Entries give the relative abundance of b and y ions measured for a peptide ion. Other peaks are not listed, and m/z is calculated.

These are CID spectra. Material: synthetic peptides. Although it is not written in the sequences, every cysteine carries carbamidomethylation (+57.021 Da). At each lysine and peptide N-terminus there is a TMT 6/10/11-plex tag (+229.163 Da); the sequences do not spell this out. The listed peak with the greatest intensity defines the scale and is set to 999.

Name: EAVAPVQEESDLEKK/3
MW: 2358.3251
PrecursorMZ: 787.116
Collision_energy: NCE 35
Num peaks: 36
359.213 172 b1
367.270 161 y2++
376.276 126 y1
430.250 253 b2
431.792 69 y3++
488.334 999 y4++
529.318 425 b3
545.847 57 y5++
589.363 299 y6++
600.355 597 b4
653.885 138 y7++
697.408 34 b5
718.406 80 y8++
733.534 138 y2
796.477 103 b6
831.969 34 y10++
862.576 103 y3
880.496 873 y11++
916.014 586 y12++
924.535 80 b7
965.549 115 y13++
975.660 115 y4
992.536 138 b14++
1001.067 402 y14++
1053.578 80 b8
1090.687 46 y5
1177.719 92 y6
1182.620 80 b9
1269.652 11 b10
1306.762 46 y7
1384.679 276 b11
1435.804 34 y8
1497.763 11 b12
1563.863 11 y9
1626.806 57 b13
1759.984 23 y11

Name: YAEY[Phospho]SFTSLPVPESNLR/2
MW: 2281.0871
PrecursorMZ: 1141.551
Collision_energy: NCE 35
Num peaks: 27
393.234 60 b1
464.271 60 b2
489.278 130 y4
512.793 10 y9++
593.313 100 b3
618.321 10 y5
680.367 10 y12++
715.373 739 y6
814.442 30 y7
836.343 70 b4
911.495 999 y8
923.375 40 b5
1024.579 180 y9
1070.443 170 b6
1111.611 150 y10
1171.491 60 b7
1212.658 130 y11
1258.523 30 b8
1359.727 60 y12
1371.607 120 b9
1446.759 60 y13
1468.660 10 b10
1567.728 370 b11
1689.788 50 y14
1793.824 40 b13
1818.831 20 y15
1889.868 70 y16

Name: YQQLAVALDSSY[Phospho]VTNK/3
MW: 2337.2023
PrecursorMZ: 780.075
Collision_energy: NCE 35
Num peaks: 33
345.721 70 y4++
376.276 989 y1
393.234 30 b1
467.236 150 y5++
490.319 480 y2
510.752 50 y6++
521.292 60 b2
554.268 150 y7++
591.366 529 y3
611.781 100 y8++
649.351 230 b3
668.323 170 y9++
690.435 549 y4
703.842 220 y10++
753.376 460 y11++
762.435 999 b4
788.895 20 y12++
833.472 190 b5
845.437 60 y13++
909.466 20 y14++
932.540 420 b6
933.464 470 y5
973.495 90 y15++
1003.577 260 b7
1020.496 80 y6
1107.528 70 y7
1116.661 210 b8
1222.555 70 y8
1231.688 150 b9
1318.720 40 b10
1335.640 20 y9
1405.752 170 b11
1406.677 110 y10

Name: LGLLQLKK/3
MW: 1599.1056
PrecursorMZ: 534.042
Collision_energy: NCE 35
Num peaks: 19
188.642 50 y1++
343.254 220 b1
367.270 160 y2++
376.276 350 y1
400.276 160 b2
423.812 260 y3++
487.842 370 y4++
513.360 430 b3
544.384 300 y5++
600.926 230 y6++
612.926 270 b7++
626.444 210 b4
629.437 999 y7++
733.534 90 y2
754.502 140 b5
846.618 80 y3
867.586 40 b6
974.676 40 y4
1087.760 20 y5

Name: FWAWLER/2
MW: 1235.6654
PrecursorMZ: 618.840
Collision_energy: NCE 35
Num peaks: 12
175.119 110 y1
304.162 50 y2
377.239 509 b1
417.246 80 y3
563.318 320 b2
603.325 210 y4
634.355 609 b3
674.362 340 y5
820.434 789 b4
860.441 869 y6
933.518 629 b5
1062.561 999 b6

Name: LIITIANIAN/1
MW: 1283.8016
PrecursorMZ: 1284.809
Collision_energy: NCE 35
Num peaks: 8
456.338 70 b2
569.422 100 b3
670.470 130 b4
783.554 230 b5
854.591 290 b6
968.634 440 b7
1081.718 999 b8
1152.755 679 b9

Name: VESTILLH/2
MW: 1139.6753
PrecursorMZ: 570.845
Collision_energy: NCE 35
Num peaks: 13
248.168 10 y4++
269.161 130 y2
329.239 90 b1
382.245 60 y3
458.281 110 b2
495.329 20 y4
545.313 10 b3
646.361 80 b4
683.409 30 y6
759.445 350 b5
812.451 40 y7
872.529 649 b6
985.613 999 b7

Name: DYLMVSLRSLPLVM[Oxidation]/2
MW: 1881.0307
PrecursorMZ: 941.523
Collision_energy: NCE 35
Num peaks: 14
345.197 87 b1
475.258 87 y4
508.260 43 b2
604.339 43 b8++
621.345 130 b3
704.397 130 b10++
752.385 174 b4
809.465 261 b12++
851.453 130 b5
859.000 999 b13++
1031.592 87 y9
1130.660 43 y10
1261.701 43 y11
1407.787 217 b10